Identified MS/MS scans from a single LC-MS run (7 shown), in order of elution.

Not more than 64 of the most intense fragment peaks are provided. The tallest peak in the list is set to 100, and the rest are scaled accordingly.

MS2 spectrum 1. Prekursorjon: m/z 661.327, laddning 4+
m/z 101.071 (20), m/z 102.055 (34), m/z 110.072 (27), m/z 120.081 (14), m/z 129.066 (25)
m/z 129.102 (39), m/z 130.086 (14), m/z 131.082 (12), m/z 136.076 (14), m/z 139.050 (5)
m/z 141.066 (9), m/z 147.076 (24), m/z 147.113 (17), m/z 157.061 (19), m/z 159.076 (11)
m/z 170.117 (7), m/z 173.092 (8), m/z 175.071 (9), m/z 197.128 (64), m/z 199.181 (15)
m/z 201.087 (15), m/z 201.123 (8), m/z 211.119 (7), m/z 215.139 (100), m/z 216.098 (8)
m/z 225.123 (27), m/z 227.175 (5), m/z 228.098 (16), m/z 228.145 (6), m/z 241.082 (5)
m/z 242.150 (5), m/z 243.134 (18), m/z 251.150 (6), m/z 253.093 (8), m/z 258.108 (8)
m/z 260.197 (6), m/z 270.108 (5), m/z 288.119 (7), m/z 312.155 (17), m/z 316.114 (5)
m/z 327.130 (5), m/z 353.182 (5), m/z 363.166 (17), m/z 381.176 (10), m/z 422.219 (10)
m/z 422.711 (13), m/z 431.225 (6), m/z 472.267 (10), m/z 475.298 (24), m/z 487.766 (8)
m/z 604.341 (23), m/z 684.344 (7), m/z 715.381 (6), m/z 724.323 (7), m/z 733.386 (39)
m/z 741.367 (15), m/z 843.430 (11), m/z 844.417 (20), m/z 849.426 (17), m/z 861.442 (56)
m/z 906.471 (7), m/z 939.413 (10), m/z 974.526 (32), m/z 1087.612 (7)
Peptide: ELSSAESQLHDTQELLQEETRAK
Est. probability: 0.90
Other contenders: n/a
Mods: none; Source protein: Myosin-14 (Myh14, Q6URW6); Order not shown by the fragments: E1-L2, S3-L9, H10-E14, T20-A22
Annotated peaks:
147.113: y1
475.298: y4
604.341: y5
733.386: y6
861.442: y7
431.225: y7 2+
974.526: y8
487.766: y8 2+
1087.612: y9
849.426: y14 2+
243.134: b2
129.102: y1-H2O
130.086: y1-NH3
201.123: y2-NH3
843.430: y7-H2O
844.417: y7-NH3
422.219: y7-H2O 2+
422.711: y7-NH3 2+
225.123: b2-H2O
312.155: b3-H2O
102.055: a1
215.139: a2
131.082: internal SA-CO
141.066: internal SA-H2O
147.076: internal SS-CO
157.061: internal SS-H2O
159.076: internal SA
173.092: internal AE-CO
175.071: internal SS
199.181: internal LL-CO
201.087: internal AE
216.098: internal SQ
227.175: internal LL
228.145: internal RA
242.150: internal QL
251.150: internal LH
253.093: internal HD
258.108: internal QE
270.108: internal SAE-H2O
288.119: internal SAE
101.071: Imm-Q
110.072: Imm-H

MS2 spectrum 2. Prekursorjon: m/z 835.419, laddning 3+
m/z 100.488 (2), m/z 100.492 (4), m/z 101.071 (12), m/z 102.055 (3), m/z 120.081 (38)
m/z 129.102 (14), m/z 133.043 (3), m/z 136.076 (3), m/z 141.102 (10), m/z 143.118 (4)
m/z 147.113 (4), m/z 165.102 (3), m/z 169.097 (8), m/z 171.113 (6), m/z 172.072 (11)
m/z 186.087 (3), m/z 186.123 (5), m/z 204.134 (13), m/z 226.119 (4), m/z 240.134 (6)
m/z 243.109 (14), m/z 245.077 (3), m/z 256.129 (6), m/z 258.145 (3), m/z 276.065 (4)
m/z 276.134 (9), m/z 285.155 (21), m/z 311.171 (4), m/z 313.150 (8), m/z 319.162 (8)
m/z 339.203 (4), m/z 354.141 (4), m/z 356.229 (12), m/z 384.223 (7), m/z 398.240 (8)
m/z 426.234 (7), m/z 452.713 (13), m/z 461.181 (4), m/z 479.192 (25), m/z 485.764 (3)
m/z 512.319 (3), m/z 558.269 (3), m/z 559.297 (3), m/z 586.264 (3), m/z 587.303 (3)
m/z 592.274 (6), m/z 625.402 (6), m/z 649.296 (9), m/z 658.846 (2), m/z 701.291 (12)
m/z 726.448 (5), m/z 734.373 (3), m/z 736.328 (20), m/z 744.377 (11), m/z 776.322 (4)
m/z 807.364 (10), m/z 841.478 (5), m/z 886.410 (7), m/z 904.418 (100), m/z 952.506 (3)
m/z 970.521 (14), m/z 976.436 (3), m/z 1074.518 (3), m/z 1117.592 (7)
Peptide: LGNVKLTDEFQANGIPASGIC(cam)DGK
Est. probability: 0.99
Other contenders: n/a
Mods: carbamidomethylation on C21; Source protein: Unconventional myosin-Ia (Myo1a, O88329); Order not shown by the fragments: L1-G2, Q11-A12
Annotated peaks:
147.113: y1
204.134: y2
319.162: y3
479.192: y4
592.274: y5
649.296: y6
736.328: y7
807.364: y8
904.418: y9
452.713: y9 2+
1074.518: y11
171.113: b2
285.155: b3
384.223: b4
512.319: b5
625.402: b6
726.448: b7
841.478: b8
970.521: b9
485.764: b9 2+
1117.592: b10
559.297: b10 2+
658.846: b12 2+
744.377: b14 2+
129.102: y1-H2O
186.123: y2-H2O
461.181: y4-H2O
886.410: y9-H2O
952.506: b9-H2O
143.118: a2
356.229: a4
141.102: internal PA-CO
169.097: internal PA
172.072: internal GN
186.087: internal AN
240.134: internal SGI-H2O
243.109: internal ANG
245.077: internal DE
256.129: internal PAS
258.145: internal SGI
276.065: internal C(cam)D
276.134: internal FQ
313.150: internal PASG
339.203: internal GIPA
426.234: internal PASGI
586.264: internal PASGIC(cam)
101.071: Imm-Q
102.055: Imm-E
120.081: Imm-F
133.043: Imm-C(cam)

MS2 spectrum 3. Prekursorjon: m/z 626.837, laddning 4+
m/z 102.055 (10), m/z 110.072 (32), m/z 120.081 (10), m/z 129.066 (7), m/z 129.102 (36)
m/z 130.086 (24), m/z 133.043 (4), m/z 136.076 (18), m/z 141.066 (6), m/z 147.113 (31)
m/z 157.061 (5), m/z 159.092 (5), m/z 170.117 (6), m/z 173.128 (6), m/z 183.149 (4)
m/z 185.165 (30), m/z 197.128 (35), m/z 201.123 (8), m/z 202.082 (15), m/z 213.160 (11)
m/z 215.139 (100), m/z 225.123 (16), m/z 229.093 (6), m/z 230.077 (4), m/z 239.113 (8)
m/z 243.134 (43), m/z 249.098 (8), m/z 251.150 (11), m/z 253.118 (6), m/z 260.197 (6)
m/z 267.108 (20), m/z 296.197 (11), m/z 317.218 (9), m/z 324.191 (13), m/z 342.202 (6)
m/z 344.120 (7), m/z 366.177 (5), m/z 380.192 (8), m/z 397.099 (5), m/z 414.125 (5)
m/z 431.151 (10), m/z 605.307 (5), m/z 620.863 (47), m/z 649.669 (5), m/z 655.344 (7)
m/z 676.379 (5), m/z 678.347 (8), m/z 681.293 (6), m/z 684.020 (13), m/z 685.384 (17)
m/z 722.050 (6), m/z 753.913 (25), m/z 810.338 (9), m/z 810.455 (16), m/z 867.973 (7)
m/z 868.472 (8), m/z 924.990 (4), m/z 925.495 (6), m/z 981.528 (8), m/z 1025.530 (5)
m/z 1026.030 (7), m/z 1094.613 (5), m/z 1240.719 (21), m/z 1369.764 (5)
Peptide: ELVLSNNDLHEPGVRILC(cam)QGLK
Est. probability: 0.99
Other contenders: n/a
Mods: carbamidomethylation on C18; Source protein: Ribonuclease inhibitor (Rnh1, Q91VI7); Order not shown by the fragments: E1-L2, S5-N6, P12-L17, C18-Q19
Annotated peaks:
147.113: y1
260.197: y2
317.218: y3
605.307: y5
1240.719: y11
620.863: y11 2+
1369.764: y12
685.384: y12 2+
753.913: y13 2+
810.455: y14 2+
867.973: y15 2+
924.990: y16 2+
1025.530: y18 2+
684.020: y18 3+
243.134: b2
342.202: b3
129.102: y1-H2O
130.086: y1-NH3
676.379: y12-H2O 2+
225.123: b2-H2O
324.191: b3-H2O
102.055: a1
215.139: a2
173.128: internal LS-CO
185.165: internal LV-CO
201.123: internal LS
202.082: internal SN
213.160: internal LV
229.093: internal NN
230.077: internal ND
239.113: internal HE-CO
249.098: internal HE-H2O
251.150: internal LH
267.108: internal HE
344.120: internal NND
366.177: internal DLH
380.192: internal LHE
431.151: internal SNND
110.072: Imm-H
133.043: Imm-C(cam)
868.472: y15 2+ M+1
925.495: y16 2+ M+1
1026.030: y18 2+ M+1

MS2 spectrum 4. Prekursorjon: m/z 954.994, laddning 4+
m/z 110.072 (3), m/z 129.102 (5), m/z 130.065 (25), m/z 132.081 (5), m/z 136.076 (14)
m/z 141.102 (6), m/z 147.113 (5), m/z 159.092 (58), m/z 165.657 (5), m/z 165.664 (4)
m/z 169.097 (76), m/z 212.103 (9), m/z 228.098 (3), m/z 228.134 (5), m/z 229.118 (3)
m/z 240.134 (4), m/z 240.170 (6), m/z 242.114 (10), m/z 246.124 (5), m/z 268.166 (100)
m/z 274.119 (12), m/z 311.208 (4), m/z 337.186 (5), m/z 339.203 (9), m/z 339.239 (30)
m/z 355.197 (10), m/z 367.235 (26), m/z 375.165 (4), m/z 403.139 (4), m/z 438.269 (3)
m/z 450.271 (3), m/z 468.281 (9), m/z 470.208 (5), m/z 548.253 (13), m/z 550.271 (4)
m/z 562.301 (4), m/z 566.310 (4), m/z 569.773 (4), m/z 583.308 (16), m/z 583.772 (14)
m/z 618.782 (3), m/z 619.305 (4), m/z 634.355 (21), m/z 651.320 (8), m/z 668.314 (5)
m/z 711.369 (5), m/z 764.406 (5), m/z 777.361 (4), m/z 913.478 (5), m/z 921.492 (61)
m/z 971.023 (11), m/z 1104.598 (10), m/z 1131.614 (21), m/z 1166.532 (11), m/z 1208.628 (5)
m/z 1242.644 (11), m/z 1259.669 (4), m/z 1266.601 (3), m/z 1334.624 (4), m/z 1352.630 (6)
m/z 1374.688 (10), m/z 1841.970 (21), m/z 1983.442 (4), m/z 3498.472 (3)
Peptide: INNAHTIGC(cam)NAVSWAPAVVPGSLIDQPSGQKPNYIK
Est. probability: 0.90
Other contenders: n/a
Mods: carbamidomethylation on C9; Source protein: Protein SEC13 homolog (Sec13, Q9D1M0); Order not shown by the fragments: I1-N2, N3-H5, G8-N10, V12-S13, W14-A15, P16-V18, P20-I24, P27-K31, P32-I35
Annotated peaks:
147.113: y1
634.355: y5
1131.614: y10
566.310: y10 2+
1259.669: y11
1374.688: y12
1841.970: y17
921.492: y17 2+
971.023: y18 2+
1104.598: y21 2+
228.134: b2
550.271: b5
651.320: b6
764.406: b7
548.253: b10 2+
1166.532: b11
583.772: b11 2+
1352.630: b13
129.102: y1-H2O
1242.644: y11-NH3
1334.624: b13-H2O
668.314: b13-NH3 2+
141.102: internal AP-CO
169.097: internal AP
212.103: internal PN
229.118: internal ID
240.134: internal APA
242.114: internal PGS
246.124: internal SW-CO
268.166: internal PAV
274.119: internal SW
339.203: internal APAV
355.197: internal PGSL
367.235: internal PAVV
375.165: internal PNY
403.139: internal GC(cam)NA
468.281: internal PGSLI
583.308: internal PGSLID
110.072: Imm-H
136.076: Imm-Y
159.092: Imm-W

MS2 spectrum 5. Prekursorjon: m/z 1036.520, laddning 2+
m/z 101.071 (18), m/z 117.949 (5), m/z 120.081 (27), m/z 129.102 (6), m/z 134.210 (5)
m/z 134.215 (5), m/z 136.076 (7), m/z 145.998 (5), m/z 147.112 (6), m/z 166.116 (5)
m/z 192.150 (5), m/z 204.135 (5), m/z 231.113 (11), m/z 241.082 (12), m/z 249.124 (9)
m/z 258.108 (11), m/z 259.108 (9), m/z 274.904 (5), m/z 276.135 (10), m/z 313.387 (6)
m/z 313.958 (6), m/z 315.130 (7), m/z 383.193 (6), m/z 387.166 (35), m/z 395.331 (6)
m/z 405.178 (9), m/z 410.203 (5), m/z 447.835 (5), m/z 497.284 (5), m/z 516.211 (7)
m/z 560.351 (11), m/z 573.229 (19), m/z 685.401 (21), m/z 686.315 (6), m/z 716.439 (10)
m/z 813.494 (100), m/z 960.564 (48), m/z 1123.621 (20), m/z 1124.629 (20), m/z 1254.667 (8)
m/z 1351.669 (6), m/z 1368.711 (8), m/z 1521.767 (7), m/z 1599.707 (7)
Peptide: EFQEGLNMYFPGVSRLGK
Est. probability: 0.99
Other contenders: n/a
Mods: none; Source protein: Cholinesterase (Bche, Q03311); Order not shown by the fragments: E1-Q3, E4-L6, G12-V13, R15-L16
Annotated peaks:
147.112: y1
204.135: y2
560.351: y5
716.439: y7
813.494: y8
960.564: y9
1123.621: y10
1254.667: y11
1368.711: y12
405.178: b3
1599.707: b14
129.102: y1-H2O
1351.669: y12-NH3
1521.767: y14-NH3
259.108: b2-H2O
387.166: b3-H2O
516.211: b4-H2O
573.229: b5-H2O
686.315: b6-H2O
249.124: a2
258.108: internal QE
276.135: internal FQ
315.130: internal QEG
497.284: internal PGVSR
101.071: Imm-Q
120.081: Imm-F
136.076: Imm-Y
1124.629: y10 M+1

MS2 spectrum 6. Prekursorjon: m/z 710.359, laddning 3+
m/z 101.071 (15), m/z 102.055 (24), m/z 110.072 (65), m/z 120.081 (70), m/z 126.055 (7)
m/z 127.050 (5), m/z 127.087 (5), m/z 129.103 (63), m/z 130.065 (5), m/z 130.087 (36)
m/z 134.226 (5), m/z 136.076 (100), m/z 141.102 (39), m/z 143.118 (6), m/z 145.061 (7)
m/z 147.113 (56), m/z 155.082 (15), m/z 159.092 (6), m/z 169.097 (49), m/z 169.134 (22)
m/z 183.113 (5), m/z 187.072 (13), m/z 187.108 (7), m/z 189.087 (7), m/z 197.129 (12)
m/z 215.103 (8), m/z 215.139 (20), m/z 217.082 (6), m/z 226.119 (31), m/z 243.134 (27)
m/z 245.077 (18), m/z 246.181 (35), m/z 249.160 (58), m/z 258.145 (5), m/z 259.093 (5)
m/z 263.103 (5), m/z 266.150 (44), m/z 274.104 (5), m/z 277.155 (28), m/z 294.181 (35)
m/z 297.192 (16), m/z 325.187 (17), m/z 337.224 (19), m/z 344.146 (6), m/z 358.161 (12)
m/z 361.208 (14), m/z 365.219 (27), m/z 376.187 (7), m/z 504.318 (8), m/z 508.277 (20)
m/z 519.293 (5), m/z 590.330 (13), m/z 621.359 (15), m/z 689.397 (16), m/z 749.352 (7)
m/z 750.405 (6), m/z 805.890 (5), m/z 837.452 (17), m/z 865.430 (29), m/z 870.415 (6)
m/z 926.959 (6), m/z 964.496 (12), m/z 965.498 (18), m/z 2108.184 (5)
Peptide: LYLELTC(cam)GDQVC(cam)RQVFK
Est. probability: 0.98
Other contenders: n/a
Mods: carbamidomethylation on C7 and carbamidomethylation on C12; Source protein: Retinol-binding protein 2 (Rbp2, Q08652); Order not shown by the fragments: L1-Y2, T6-Q14
Annotated peaks:
147.113: y1
294.181: y2
197.129: y3 2+
749.352: y12 2+
805.890: y13 2+
870.415: y14 2+
926.959: y15 2+
277.155: b2
129.103: y1-H2O
130.087: y1-NH3
249.160: a2
101.071: Imm-Q
102.055: Imm-E
120.081: Imm-F
136.076: Imm-Y

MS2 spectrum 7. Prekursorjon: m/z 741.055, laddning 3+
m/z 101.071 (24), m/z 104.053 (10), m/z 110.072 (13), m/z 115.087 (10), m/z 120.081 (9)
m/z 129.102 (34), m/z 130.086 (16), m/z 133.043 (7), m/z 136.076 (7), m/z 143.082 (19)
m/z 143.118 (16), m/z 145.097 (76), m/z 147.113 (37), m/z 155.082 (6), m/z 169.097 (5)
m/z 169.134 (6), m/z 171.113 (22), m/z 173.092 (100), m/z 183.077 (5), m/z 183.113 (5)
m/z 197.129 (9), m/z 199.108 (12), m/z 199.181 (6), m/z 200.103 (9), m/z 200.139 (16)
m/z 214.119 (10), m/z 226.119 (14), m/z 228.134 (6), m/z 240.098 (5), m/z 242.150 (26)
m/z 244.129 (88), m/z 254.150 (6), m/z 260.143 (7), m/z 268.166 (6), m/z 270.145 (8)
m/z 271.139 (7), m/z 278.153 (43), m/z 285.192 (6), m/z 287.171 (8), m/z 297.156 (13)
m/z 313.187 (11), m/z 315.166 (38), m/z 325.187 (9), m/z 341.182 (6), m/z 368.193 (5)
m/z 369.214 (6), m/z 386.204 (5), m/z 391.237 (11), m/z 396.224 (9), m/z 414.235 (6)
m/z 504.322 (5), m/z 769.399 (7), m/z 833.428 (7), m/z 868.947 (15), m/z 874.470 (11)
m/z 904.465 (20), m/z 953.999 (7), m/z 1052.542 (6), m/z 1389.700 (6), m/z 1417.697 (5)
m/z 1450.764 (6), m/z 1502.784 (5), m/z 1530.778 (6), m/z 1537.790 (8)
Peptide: TAAAVAAQSGILDRTMC(cam)LIMK
Est. probability: 0.99
Other contenders: n/a
Mods: carbamidomethylation on C17; Source protein: Sulfide:quinone oxidoreductase, mitochondrial (Sqor, Q9R112); Order not shown by the fragments: T1-A2, G10-D13, R14-C17
Annotated peaks:
147.113: y1
278.153: y2
391.237: y3
504.322: y4
1052.542: y8
1450.764: y12
1537.790: y13
769.399: y13 2+
833.428: y14 2+
868.947: y15 2+
904.465: y16 2+
953.999: y17 2+
173.092: b2
244.129: b3
315.166: b4
414.235: b5
129.102: y1-H2O
130.086: y1-NH3
260.143: y2-H2O
155.082: b2-H2O
226.119: b3-H2O
297.156: b4-H2O
396.224: b5-H2O
145.097: a2
287.171: a4
115.087: internal AA-CO
143.082: internal AA
143.118: internal AV-CO
171.113: internal AV
200.103: internal AQ
214.119: internal AAA
242.150: internal AAV
271.139: internal AAQ
313.187: internal AAAV
386.204: internal QSGI
101.071: Imm-Q
104.053: Imm-M
133.043: Imm-C(cam)

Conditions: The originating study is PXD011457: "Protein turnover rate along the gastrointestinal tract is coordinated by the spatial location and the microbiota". Origin (species): Mus musculus. The study measures protein turnover and expression of intestinal epithelial cell proteins in mice by in vivo stable isotope labelling over time. Five intestinal segments are compared, and germ-free mice are compared with conventionally raised mice. The sample: fraction: SAX fraction pH 3. Enzyme: trypsin. Spectra were acquired by HCD fragmentation.